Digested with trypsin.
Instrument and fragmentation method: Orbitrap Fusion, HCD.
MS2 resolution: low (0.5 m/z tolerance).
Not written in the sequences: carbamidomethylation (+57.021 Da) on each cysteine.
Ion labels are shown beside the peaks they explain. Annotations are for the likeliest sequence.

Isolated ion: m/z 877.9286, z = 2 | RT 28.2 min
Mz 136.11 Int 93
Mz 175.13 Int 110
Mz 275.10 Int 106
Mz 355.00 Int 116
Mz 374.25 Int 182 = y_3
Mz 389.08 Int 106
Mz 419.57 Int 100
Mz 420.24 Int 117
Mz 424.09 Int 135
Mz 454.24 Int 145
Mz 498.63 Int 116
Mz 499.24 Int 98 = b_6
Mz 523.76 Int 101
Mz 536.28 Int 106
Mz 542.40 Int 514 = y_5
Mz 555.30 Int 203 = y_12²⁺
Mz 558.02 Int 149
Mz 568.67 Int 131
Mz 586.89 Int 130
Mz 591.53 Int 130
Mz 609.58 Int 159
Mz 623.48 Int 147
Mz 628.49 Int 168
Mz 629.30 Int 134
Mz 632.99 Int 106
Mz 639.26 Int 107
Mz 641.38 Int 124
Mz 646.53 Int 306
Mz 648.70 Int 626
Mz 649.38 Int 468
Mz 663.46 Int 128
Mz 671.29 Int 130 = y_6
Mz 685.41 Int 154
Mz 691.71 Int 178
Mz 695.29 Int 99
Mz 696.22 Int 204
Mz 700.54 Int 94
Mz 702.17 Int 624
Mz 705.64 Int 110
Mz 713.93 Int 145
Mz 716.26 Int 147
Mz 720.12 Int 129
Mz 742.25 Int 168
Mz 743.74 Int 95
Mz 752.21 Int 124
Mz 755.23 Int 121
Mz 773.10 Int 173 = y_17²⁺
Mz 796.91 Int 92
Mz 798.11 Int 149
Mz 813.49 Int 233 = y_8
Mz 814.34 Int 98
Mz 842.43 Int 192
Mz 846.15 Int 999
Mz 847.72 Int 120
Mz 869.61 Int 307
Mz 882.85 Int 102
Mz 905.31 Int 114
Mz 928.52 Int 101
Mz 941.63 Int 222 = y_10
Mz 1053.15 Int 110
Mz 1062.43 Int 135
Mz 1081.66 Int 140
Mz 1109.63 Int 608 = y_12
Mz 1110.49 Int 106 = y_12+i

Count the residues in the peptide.
The peptide is 19 residues long.

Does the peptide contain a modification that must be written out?
Yes, the peptide has cyclisation to pyroglutamate on the N-terminus and oxidation on M7.

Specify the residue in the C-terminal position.
Alanine (A)

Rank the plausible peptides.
{"[-17.0265]-QVSGSGM[+15.9949]PAGAAAEPAKRA": "very strong, 99%"}

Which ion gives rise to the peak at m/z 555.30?
Ion y_12²⁺ is the peak at m/z 555.30: the last 12 residues (PAGAAAEPAKRA), charge 2+.

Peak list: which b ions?
b6.

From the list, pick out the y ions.
y3, y5, y6, y8, y10, y12 and y17.